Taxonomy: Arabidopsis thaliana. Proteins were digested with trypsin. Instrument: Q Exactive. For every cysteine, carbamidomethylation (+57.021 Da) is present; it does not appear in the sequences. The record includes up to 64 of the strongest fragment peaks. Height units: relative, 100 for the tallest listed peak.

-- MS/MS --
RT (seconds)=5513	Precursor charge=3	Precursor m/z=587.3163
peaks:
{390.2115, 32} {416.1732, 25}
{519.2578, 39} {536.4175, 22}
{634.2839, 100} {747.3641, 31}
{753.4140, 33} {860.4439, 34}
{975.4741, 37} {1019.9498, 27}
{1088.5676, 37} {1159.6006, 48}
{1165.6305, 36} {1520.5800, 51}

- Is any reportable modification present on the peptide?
  None.

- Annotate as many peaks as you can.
  390.2115 [y4], 519.2578 [y5], 634.2839 [y6], 747.3641 [y7], 860.4439 [y8], 975.4741 [y9], 1088.5676 [y10], 1159.6006 [y11]

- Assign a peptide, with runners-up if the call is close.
  FLPDKAIDLIDEAGSR (confident, 99%)